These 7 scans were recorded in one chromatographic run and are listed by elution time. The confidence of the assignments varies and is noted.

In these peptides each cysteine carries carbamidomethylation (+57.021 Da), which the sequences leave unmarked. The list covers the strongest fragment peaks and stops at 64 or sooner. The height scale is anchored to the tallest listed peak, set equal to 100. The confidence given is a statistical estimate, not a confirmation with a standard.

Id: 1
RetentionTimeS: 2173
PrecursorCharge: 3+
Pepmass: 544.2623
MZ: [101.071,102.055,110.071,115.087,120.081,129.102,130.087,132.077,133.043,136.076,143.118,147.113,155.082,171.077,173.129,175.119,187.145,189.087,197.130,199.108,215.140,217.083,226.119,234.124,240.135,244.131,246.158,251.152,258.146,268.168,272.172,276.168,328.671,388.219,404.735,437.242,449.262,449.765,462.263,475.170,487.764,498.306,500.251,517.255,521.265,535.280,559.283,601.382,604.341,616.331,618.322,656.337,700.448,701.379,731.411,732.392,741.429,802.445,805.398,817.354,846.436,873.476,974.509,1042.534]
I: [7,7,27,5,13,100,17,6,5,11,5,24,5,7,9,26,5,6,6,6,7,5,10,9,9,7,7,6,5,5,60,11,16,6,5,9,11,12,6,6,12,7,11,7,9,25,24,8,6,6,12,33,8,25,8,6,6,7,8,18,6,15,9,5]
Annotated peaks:
* 129.102 = y1-H2O
* 110.071 = imm H
* 147.113 = y1
* 130.087 = y1-NH3
* 120.081 = imm F
* 234.124 = a2
* 102.055 = imm E
* 517.255 = y5
* 616.331 = y6
* 388.219 = y4
Candidate: NFNLHDHHVEGPSK
Conf.: strong
Bond coverage: 4 of 13

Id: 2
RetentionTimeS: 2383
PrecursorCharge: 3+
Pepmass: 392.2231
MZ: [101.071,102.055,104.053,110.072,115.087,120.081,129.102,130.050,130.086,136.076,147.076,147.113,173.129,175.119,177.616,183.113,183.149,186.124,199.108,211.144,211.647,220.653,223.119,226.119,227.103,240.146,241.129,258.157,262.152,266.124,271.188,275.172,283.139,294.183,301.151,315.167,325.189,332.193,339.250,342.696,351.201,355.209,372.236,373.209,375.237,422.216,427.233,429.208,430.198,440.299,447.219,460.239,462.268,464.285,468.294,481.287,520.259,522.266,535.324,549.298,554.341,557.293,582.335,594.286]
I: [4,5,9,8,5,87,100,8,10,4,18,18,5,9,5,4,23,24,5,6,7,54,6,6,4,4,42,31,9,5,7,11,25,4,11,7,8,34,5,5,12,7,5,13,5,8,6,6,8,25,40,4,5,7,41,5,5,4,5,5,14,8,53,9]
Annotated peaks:
* 129.102 = y1-H2O
* 120.081 = imm F
* 147.113 = y1
* 351.201 = y3
* 130.086 = y1-NH3
* 464.285 = y4
* 535.324 = y5
* 183.113 = b2-NH3
* 101.071 = imm Q
* 522.266 = b5-NH3
* 294.183 = y2
Candidate: KAPQNTAIGFK
Conf.: strong
Bond coverage: 5 of 10

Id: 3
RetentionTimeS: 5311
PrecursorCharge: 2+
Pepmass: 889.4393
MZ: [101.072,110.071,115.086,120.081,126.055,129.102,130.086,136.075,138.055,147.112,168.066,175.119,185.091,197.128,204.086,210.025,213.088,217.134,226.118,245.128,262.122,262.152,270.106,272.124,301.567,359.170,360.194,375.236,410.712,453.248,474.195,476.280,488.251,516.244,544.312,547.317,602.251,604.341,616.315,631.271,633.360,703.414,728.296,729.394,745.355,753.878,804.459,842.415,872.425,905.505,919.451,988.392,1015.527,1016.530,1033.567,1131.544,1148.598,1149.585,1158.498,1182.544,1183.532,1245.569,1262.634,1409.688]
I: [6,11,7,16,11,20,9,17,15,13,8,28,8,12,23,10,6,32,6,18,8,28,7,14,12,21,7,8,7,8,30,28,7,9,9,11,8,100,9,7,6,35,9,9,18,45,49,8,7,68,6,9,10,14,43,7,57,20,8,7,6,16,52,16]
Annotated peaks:
* 604.341 = y6
* 905.505 = y9
* 804.459 = y8
* 703.414 = y7
* 474.195 = internal DPFN
* 476.280 = y4
* 175.119 = y1
* 262.152 = y2
* 359.170 = internal PFN
* 245.128 = y2-NH3
* 120.081 = imm F
* 547.317 = y5
* 375.236 = y3
* 453.248 = y9++
* 270.106 = internal GDP
Candidate: IGDPFNDNTTVGATISR
Conf.: very strong
Bond coverage: 9 of 16

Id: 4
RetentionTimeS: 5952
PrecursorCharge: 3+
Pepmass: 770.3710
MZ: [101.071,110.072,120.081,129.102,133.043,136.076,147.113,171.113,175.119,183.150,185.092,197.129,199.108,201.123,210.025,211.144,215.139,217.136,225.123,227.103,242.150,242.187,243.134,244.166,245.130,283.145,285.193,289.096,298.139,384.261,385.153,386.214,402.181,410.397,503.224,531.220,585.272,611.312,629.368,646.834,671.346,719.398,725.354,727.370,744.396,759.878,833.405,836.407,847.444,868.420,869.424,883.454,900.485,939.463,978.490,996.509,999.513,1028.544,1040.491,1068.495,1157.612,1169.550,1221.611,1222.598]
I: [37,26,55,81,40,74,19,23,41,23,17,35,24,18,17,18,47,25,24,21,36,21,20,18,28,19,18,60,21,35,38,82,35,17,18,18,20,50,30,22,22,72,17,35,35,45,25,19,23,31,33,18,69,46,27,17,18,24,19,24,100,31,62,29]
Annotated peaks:
* 386.214 = y3
* 136.076 = imm Y
* 719.398 = y6
* 1221.611 = y10
* 120.081 = imm F
* 611.312 = y10++
* 215.139 = a2
* 759.878 = y13++
* 175.119 = y1
* 133.043 = imm C(cam)
* 385.153 = b3-H2O
* 101.071 = imm Q
* 402.181 = internal ICQ
* 110.072 = imm H
* 833.405 = y14++
* 225.123 = b2-H2O
* 646.834 = y11++
* 298.139 = internal PEA
* 243.134 = b2
* 503.224 = internal PQNY
* 531.220 = b4
* 996.509 = y8
Candidate: EICQLFPEAPQNYPHVPNR
Conf.: strong
Bond coverage: 10 of 18

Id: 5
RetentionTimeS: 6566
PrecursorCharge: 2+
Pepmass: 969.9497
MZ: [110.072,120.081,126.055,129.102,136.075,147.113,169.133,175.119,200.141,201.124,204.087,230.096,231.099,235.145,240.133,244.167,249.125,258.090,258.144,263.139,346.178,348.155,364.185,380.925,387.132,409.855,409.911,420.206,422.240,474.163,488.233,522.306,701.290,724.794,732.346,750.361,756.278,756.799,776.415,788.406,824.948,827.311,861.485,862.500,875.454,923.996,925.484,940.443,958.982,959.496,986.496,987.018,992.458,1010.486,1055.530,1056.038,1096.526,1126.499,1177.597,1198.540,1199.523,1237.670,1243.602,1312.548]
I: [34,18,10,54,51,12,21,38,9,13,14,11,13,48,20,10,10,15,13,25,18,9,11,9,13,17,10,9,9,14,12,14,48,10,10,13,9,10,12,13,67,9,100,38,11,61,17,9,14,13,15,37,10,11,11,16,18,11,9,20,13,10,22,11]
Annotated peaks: -
Candidate: no reliable match

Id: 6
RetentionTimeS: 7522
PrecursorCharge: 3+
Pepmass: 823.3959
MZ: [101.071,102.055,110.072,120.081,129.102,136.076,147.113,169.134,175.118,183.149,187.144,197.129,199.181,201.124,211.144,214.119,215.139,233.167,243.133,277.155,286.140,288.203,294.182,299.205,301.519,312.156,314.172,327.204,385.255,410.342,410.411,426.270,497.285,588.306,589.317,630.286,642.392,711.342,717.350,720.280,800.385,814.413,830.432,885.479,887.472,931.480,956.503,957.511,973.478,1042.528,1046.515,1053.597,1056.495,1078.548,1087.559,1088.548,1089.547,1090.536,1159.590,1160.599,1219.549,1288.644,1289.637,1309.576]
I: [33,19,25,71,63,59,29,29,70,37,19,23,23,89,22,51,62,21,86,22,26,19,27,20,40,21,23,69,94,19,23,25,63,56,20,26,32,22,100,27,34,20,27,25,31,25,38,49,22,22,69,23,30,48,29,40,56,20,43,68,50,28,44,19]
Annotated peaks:
* 717.350 = y6
* 201.124 = a2
* 175.118 = y1
* 1046.515 = y9
* 588.306 = y5
* 1159.590 = y10
* 101.071 = imm Q
* 1056.495 = y18++
* 830.432 = y7
* 286.140 = b3
* 931.480 = y8
* 110.072 = imm H
* 314.172 = internal IEA
* 102.055 = imm E
* 1309.576 = b12
Candidate: DLGAMIHEQGEQIDTIEANVER
Conf.: strong
Bond coverage: 9 of 21

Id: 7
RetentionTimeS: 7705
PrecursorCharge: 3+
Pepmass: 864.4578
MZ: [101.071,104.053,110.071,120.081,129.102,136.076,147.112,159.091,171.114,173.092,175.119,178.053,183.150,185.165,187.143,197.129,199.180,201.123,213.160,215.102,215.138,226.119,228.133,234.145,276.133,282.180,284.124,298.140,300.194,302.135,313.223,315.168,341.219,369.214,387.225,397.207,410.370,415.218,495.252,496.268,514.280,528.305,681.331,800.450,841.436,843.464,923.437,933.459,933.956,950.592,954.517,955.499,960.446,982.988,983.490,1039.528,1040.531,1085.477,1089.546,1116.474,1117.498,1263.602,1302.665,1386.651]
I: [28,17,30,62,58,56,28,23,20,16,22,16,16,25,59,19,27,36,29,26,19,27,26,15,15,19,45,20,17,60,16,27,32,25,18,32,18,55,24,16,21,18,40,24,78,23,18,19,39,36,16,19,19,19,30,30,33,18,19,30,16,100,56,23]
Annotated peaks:
* 1263.602 = y10
* 302.135 = b3
* 129.102 = y1-H2O
* 136.076 = imm Y
* 415.218 = b4
* 284.124 = b3-H2O
* 681.331 = y5
* 933.956 = y16++ isotope
* 1040.531 = b19-NH3++
* 397.207 = b4-H2O
* 1039.528 = y18++
* 983.490 = y17++ isotope
* 147.112 = y1
* 101.071 = imm Q
* 215.102 = b2
* 495.252 = y4
* 159.091 = imm W
* 514.280 = b5
* 933.459 = y16++
* 982.988 = y17++
* 496.268 = b5-H2O
Candidate: VDSLVLVNATSTKPGWIEWGYQK
Conf.: strong
Bond coverage: 10 of 22

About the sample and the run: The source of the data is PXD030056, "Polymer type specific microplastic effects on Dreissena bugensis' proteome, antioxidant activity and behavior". Sampled organism(s): Dreissena rostriformis bugensis. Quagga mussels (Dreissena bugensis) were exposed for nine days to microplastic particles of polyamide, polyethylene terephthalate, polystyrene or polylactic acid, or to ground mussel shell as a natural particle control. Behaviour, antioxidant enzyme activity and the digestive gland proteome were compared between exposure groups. Enzyme used for proteolysis: trypsin. Instrument = Q Exactive HF-X.